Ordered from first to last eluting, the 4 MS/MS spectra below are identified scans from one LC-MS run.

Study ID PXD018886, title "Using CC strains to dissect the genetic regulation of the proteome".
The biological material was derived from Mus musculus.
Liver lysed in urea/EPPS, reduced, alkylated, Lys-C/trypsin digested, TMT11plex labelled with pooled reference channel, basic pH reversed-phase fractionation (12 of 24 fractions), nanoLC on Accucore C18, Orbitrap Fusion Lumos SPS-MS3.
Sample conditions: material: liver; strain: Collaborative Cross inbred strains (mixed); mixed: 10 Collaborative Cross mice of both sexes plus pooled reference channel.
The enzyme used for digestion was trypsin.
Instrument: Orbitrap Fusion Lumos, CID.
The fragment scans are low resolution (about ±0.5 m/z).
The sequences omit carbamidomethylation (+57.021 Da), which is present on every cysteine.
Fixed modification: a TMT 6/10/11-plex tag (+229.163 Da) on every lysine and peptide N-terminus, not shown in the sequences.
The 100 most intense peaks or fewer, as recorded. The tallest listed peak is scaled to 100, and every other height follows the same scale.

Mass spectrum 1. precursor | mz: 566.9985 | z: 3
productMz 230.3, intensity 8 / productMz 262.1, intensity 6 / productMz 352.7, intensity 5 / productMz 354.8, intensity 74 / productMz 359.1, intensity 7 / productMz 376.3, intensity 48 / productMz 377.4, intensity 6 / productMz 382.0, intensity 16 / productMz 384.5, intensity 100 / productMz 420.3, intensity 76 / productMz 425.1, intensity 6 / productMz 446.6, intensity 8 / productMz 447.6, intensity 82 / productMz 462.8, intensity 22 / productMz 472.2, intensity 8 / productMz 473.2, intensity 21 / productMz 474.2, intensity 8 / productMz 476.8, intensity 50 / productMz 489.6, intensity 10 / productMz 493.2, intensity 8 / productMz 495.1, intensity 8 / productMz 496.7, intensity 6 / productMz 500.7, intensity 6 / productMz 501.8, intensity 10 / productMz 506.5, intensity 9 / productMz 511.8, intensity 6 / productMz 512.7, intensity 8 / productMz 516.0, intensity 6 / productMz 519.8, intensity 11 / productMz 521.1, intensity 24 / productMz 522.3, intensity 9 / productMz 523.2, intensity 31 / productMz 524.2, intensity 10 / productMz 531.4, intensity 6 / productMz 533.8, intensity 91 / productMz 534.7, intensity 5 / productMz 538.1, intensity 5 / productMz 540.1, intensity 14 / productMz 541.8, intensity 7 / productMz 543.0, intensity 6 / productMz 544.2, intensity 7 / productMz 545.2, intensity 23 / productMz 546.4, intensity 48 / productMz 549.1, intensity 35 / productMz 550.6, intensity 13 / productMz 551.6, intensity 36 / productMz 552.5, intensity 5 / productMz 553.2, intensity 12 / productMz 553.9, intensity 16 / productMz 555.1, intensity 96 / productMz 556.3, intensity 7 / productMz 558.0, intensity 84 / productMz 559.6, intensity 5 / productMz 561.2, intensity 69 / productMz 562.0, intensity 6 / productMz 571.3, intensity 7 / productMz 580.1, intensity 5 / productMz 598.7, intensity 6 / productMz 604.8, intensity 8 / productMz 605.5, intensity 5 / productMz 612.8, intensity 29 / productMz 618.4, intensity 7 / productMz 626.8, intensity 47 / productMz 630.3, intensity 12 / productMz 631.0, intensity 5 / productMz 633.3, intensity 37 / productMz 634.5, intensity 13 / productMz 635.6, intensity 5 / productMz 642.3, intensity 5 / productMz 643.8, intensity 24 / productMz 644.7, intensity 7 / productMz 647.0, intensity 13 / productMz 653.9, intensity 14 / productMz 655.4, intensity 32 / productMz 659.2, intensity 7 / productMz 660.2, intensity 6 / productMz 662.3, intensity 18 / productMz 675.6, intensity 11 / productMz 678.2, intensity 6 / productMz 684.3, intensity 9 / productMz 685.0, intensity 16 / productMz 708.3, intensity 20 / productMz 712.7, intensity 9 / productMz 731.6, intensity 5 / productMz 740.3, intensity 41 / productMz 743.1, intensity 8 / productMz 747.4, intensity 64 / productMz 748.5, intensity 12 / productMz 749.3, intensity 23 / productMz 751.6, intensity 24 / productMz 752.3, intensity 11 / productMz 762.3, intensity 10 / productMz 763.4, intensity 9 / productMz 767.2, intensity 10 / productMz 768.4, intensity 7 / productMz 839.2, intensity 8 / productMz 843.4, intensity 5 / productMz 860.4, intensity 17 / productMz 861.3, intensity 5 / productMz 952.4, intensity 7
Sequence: ELVHMINWAK
Match probability: 99%
Molecular formula: C73[13C]8H129N17[15N]2O18S
Intensity explained: 38%
Residues the ladder does not order: none
Identified fragments: 354.8 (b4^2+) | 359.1 (b1) | 376.3 (y1) | 377.4 (y1 13C) | 420.3 (b5^2+) | 447.6 (y9^3+ or y2) | 472.2 (b2) | 476.8 (b6^2+) | 533.8 (b7^2+) | 561.2 (prec-H2O^3+) | 571.3 (b3) | 626.8 (b8^2+) | 633.3 (y3) | 634.5 (y3 13C) | 708.3 (b4) | 747.4 (y4) | 748.5 (y4 13C) | 860.4 (y5) | 861.3 (y5 13C) | 952.4 (b6)

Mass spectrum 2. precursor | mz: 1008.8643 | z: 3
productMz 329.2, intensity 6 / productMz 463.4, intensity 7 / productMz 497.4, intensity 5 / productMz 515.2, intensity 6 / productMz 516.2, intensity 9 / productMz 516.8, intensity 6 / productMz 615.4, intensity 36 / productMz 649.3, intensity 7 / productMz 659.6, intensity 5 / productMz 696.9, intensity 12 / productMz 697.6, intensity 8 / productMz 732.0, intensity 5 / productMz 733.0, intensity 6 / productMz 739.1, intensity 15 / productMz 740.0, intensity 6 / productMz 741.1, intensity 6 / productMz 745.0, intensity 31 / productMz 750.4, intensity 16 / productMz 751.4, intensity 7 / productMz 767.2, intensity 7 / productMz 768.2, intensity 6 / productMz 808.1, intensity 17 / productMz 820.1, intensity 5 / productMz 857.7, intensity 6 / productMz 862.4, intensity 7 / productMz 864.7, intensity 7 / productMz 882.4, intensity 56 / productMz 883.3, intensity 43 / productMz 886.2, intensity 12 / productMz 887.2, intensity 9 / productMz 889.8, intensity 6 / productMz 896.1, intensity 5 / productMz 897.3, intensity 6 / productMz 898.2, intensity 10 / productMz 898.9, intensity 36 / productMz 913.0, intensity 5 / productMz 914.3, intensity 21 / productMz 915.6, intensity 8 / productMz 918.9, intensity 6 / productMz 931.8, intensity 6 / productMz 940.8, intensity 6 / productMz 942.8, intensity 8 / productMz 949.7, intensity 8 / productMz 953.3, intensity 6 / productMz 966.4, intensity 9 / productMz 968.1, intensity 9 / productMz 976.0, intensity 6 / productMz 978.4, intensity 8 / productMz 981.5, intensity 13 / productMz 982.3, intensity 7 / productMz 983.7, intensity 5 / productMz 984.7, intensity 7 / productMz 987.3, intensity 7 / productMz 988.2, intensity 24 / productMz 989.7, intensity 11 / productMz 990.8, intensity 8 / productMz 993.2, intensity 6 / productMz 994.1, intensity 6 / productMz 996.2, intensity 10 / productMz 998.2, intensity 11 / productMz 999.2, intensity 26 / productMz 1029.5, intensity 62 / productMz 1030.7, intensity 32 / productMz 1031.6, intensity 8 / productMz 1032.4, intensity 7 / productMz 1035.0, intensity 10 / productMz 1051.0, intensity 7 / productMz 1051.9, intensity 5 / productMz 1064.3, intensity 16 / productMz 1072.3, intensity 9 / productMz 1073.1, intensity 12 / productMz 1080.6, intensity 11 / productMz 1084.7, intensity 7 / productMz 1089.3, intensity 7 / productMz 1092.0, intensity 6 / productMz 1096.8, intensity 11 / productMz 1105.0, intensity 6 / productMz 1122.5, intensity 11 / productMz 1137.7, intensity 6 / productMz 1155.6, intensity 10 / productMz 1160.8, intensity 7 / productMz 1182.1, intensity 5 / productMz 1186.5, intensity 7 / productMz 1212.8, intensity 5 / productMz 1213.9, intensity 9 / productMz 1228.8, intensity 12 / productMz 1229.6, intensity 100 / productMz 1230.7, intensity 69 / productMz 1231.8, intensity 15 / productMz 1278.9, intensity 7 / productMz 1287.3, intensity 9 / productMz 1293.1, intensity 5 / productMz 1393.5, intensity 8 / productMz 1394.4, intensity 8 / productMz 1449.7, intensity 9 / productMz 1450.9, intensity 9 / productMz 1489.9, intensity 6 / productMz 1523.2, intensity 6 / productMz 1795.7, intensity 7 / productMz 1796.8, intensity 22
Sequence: VPAGSAAVFPCMASGYPTPAITWSK
Match probability: 99%
Molecular formula: C133[13C]8H216N30[15N]2O37S2
Intensity explained: 43%
Residues the ladder does not order: P2-A3, G4-V8, C11-A13, P17-T18, P19-I21, S24-K25
Identified fragments: 329.2 (b1) | 463.4 (y2) | 497.4 (b3) | 516.2 (y7^2+) | 615.4 (y9^2+) | 649.3 (y3) | 696.9 (y10^2+) | 745.0 (b13^2+) | 750.4 (y4) | 751.4 (y4 13C) | 808.1 (b15-H2O^2+) | 882.4 (b8) | 898.9 (b16^2+) | 949.7 (y15^2+) | 1029.5 (b9) | 1030.7 (b9 13C) | 1072.3 (y17^2+ or b20-H2O^2+) | 1229.6 (y9) | 1230.7 (y9 13C) | 1449.7 (y11) | 1795.7 (b16)

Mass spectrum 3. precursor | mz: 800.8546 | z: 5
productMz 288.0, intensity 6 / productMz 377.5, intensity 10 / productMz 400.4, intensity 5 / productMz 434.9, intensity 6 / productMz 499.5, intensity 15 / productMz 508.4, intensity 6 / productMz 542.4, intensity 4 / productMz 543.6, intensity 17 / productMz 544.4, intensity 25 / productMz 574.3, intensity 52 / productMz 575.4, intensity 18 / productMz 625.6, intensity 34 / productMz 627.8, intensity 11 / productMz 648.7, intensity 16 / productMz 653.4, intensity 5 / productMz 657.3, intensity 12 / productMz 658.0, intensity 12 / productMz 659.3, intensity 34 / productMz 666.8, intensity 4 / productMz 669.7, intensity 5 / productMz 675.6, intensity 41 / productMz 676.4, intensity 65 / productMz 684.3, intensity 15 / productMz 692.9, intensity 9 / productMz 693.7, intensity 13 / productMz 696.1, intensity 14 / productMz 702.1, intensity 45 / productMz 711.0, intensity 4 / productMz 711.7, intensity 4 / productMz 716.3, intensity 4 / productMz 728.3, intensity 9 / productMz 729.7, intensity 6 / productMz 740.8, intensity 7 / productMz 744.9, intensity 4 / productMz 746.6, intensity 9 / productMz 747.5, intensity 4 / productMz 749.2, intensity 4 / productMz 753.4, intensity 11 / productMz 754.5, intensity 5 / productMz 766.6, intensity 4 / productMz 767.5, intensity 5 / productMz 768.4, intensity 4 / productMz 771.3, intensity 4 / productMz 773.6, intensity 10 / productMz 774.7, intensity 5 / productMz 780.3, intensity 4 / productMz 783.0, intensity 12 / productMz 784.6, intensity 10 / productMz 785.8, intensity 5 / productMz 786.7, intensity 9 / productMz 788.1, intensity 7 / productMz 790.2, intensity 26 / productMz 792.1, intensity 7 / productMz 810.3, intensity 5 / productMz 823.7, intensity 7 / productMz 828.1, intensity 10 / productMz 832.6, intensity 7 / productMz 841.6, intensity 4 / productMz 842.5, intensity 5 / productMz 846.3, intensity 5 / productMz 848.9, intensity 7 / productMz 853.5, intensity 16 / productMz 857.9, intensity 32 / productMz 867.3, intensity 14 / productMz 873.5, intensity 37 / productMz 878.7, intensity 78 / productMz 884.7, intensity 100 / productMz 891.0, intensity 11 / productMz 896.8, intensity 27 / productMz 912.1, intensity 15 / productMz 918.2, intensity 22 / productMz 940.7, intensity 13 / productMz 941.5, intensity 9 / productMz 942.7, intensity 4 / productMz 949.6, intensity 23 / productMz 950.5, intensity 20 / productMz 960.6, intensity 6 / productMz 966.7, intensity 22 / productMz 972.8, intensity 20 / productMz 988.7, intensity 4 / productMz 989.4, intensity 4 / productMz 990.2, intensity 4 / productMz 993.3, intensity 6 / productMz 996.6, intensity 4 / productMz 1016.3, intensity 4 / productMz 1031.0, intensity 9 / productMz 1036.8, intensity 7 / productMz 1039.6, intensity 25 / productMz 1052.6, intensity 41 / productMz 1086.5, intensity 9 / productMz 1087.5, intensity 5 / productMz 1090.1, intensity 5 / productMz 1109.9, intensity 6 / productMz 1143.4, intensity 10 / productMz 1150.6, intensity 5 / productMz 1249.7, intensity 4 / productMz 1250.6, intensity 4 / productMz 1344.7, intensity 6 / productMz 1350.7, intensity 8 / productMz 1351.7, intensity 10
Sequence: LAGAWASEAYTPQGLKPVSTEAPPIIFATPTK
Match probability: 90%
Molecular formula: C178[13C]12H298N39[15N]3O51
Intensity explained: 29%
Residues the ladder does not order: L1-A4, W5-A9, P12-G14, P17-E21, A22-F27, P30-K32
Identified fragments: 542.4 (b4) | 574.3 (y3) | 575.4 (y3 13C) | 657.3 (y4-H2O or y10^2+) | 675.6 (y4) | 692.9 (y11^2+) | 746.6 (y5) | 747.5 (y5 13C) | 790.2 (y18^3+) | 873.5 (b15^2+) | 884.7 (y21^3+) | 918.2 (y22^3+) | 940.7 (y16-H2O^2+) | 949.6 (y16^2+) | 988.7 (y7-H2O) | 1086.5 (b9) | 1087.5 (b9 13C) | 1249.7 (b10) | 1250.6 (b10 13C) | 1350.7 (b11)

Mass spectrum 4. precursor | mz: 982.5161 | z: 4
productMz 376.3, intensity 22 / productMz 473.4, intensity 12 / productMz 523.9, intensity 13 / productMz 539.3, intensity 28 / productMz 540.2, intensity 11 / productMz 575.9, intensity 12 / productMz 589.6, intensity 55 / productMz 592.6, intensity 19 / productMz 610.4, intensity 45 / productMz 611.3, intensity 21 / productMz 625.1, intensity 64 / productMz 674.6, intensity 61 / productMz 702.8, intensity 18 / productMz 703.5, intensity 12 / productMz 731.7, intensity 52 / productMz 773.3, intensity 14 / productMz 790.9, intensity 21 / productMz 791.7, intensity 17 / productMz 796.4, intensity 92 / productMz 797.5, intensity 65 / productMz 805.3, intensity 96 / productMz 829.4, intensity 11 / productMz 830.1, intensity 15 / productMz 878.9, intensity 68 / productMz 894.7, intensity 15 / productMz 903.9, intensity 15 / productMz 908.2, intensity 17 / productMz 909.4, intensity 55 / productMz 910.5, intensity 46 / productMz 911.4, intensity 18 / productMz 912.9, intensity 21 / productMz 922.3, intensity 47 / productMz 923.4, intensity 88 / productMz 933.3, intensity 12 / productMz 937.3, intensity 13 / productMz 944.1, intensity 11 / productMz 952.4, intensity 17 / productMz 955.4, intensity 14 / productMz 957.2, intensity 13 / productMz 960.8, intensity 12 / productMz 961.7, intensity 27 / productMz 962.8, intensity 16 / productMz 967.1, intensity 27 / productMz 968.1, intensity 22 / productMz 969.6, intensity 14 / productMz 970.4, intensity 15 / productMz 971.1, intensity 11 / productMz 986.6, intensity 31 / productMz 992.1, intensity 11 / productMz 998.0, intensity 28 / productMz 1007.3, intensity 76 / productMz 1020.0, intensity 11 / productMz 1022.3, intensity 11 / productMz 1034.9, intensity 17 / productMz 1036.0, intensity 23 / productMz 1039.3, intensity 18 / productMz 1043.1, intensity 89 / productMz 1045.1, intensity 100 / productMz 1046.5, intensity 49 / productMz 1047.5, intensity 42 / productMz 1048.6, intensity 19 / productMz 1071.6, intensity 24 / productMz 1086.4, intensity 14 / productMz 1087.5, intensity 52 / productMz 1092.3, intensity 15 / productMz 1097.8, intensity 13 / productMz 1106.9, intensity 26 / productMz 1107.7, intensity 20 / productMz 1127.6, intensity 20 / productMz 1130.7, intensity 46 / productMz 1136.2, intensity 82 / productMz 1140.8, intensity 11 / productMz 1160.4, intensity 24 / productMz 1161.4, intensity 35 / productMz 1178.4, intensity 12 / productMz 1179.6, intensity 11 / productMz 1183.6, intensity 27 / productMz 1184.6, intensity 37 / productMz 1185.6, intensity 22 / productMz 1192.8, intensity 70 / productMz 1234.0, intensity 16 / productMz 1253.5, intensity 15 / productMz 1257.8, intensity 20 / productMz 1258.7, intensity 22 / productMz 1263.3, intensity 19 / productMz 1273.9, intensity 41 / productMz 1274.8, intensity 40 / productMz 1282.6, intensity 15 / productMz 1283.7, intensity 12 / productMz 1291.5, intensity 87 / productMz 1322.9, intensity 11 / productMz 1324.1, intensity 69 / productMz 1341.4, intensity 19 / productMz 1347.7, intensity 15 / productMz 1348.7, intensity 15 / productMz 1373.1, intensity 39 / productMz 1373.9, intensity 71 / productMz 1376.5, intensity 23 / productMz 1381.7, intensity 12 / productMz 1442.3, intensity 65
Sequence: YRQENQEAVGGFFSQIGELYVVHHLWAYK
Match probability: 99%
Molecular formula: C178[13C]8H270N44[15N]2O48
Intensity explained: 25%
Residues the ladder does not order: Y1-V9, G11-F13, Q15-Y20
Identified fragments: 376.3 (y1) | 523.9 (y6^2+) | 539.3 (y2) | 540.2 (y2 13C) | 610.4 (y3) | 611.3 (y3 13C) | 702.8 (b10^2+) | 796.4 (y4) | 909.4 (y5) | 922.3 (b14^2+ or y13^2+) | 1043.1 (y15^2+) | 1046.5 (y6) | 1047.5 (y6 13C) | 1086.4 (y16^2+) | 1160.4 (b7-NH3 or y17^2+) | 1183.6 (y7) | 1184.6 (b28^3+) | 1273.9 (b20^2+) | 1282.6 (y8) | 1283.7 (y8 13C) | 1347.7 (b9) | 1348.7 (b9 13C) | 1373.1 (b22^2+) | 1381.7 (y9)